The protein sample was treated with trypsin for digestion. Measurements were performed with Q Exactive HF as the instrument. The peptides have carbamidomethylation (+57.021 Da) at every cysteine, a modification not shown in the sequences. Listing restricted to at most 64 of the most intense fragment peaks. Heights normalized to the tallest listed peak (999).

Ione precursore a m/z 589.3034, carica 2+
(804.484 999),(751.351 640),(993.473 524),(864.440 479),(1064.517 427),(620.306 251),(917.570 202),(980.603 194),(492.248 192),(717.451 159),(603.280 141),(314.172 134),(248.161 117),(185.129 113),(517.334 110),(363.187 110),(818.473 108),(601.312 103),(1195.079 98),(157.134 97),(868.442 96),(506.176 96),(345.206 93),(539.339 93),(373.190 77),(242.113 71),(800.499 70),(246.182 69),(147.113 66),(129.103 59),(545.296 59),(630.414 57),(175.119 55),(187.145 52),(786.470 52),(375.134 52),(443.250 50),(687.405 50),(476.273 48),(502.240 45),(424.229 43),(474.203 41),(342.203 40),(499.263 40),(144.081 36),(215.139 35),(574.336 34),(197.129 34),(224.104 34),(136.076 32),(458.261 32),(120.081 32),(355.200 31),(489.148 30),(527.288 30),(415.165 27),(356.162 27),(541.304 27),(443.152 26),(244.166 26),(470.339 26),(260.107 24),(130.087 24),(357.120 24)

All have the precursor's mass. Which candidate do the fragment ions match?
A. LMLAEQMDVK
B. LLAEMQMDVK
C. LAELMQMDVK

Best fit: C
Matched b and y ions: 5 for A, 6 for B and 10 for C.

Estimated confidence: 99%
Peak labels: 129.103 -> y(1)-H2O; 130.087 -> y(1)-NH3; 147.113 -> y(1); 157.134 -> a(2); 185.129 -> b(2); 246.182 -> y(2); 260.107 -> int MQ; 314.172 -> b(3); 373.190 -> int LMQ; 375.134 -> int QMD; 474.203 -> int QMDV; 492.248 -> y(4); 506.176 -> int MQMD; 603.280 -> y(5)-NH3; 620.306 -> y(5); 751.351 -> y(6); 864.440 -> y(7); 993.473 -> y(8); 1064.517 -> y(9)
Apparently also in the isolation window: GTTISSLGVTLK/2 at m/z 588.85, with 517.334 -> y(5); 717.451 -> y(7); 804.484 -> y(8); 917.570 -> y(9)